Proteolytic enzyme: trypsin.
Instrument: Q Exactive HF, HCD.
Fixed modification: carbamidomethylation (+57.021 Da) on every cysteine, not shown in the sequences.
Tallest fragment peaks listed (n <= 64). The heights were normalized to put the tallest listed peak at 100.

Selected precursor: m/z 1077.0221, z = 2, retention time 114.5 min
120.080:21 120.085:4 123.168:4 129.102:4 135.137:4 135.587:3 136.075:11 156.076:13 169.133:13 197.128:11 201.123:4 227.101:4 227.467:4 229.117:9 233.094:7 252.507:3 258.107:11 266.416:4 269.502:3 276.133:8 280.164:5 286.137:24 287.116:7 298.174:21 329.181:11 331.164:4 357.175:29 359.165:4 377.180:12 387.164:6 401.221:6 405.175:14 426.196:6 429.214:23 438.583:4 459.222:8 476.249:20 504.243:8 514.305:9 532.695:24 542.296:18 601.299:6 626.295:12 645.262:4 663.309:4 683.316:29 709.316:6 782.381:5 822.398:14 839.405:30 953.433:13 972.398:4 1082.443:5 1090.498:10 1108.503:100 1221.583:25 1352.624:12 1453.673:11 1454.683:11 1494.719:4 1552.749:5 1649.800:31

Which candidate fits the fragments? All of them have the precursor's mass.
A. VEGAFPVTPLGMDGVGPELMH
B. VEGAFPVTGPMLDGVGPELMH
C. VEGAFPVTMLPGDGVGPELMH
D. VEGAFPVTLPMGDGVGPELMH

Selected: C, VEGAFPVTMLPGDGVGPELMH. Matched b and y ions: 15 for A, 15 for B, 17 for C and 15 for D.

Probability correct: 99%
Peak labels:
y11+	1108.503
y16+	1649.800
y8+	839.405
y6+	683.316
b4+	357.175
y12+	1221.583
b3+	286.137
int(PVTM)	429.214
imm(F)	120.080
int(PVT)	298.174
a5+	476.249
int(PVTML)	542.296
int(EGAF)	405.175
y1+	156.076
int(PV-CO)	169.133
y5+	626.295
y13+	1352.624
y14+ isotope	1454.683
a4+	329.181
y14+	1453.673
int(EGA)	258.107
int(PV)	197.128
y11-H2O+	1090.498
b2+	229.117
int(GAF)	276.133
b5+	504.243
y2+	287.116
int(TM)	233.094
b6+	601.299
int(PGDGV)	426.196
int(PVT-H2O)	280.164
y15+	1552.749
y7+	782.381
a2+	201.123
int(PE)	227.101